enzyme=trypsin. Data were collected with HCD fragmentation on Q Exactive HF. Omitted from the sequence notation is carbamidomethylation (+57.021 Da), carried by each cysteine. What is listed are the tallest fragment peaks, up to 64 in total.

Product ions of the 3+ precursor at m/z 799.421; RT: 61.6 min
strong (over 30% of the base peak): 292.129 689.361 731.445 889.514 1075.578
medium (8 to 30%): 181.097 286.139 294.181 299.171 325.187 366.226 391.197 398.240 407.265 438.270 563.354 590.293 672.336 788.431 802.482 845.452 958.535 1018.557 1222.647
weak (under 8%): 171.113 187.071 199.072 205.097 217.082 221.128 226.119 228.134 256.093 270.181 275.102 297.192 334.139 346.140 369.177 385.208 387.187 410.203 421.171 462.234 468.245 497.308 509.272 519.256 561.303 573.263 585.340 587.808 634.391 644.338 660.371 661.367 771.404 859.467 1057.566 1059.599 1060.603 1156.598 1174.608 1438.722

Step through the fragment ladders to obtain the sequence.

In neutral form, the 3+ precursor at m/z 799.421 has a mass of 2395.241 Da.

y ladder as read from the C-terminus, with water plus a proton (19.018) as the base:
y2 294.181: +275.163 = possibly F + K
y3 407.265: +113.084 = L/I
y 563.354: +156.089 = possibly R, or G + V
y 634.391: +71.037 = A
y 731.445: +97.054 = P
y 802.482: +71.037 = A
y 889.514: +87.032 = S
y 1018.557: +129.043 = E
y 1075.578: +57.021 = G
y 1222.647: +147.069 = F
y 1438.722: +216.075 = possibly D + T, or E + S
Spacing between the final y ion and MH+: 957.53 = an unassigned stretch

b ions: N-terminus first, starting mass one proton (1.007):
b2 292.129: +291.122 = possibly Q + Y
b3 391.197: +99.068 = V
b4 519.256: +128.059 = Q
b5 590.293: +71.037 = A
b6 689.361: +99.068 = V
b7 788.431: +99.070 = V
b8 845.452: +57.021 = G
b9 958.535: +113.083 = L/I
b11 1174.608: +216.073 = possibly D + T, or E + S

What the steps support is {291.122}VQAVVGL{216.073}FGESAPA{156.089}L{275.163}; they leave the rest open. Each L may be isoleucine.

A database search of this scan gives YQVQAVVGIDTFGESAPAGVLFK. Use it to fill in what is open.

- YQ: calculated 291.122, observed 291.122
- DT: calculated 216.075, observed 216.073
- GV: calculated 156.090, observed 156.089
- FK: calculated 275.163, observed 275.163
Peptide mass: 2395.242 Da (calculated).

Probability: 99%
Assigned peaks:
int AV	171.11
int GE	187.07
int DT-H2O	199.07
int FG	205.10
int DT	217.08
int PAG	226.12
int QV	228.13
int AVV	270.18
b2-NH3	275.10
int GID	286.14
b2	292.13
y2	294.18
int VQA	299.17
int PAGV	325.19
int FGE	334.14
y7++	366.23
int VGID	385.21
int GIDT	387.19
b3	391.20
int VQAV	398.24
y3	407.27
int DTFG	421.17
int PAGVL	438.27
b4	519.26
y5	563.35
b5-NH3	573.26
int PAGVLF	585.34
b5	590.29
y6	634.39
a6	661.37
b6-NH3	672.34
b6	689.36
y7	731.45
b7-NH3	771.40
b7	788.43
y8	802.48
b8	845.45
y9	889.51
b9	958.54
y10	1018.56
y11-H2O	1057.57
y11	1075.58
b11-H2O	1156.60
b11	1174.61
y12	1222.65
y14	1438.72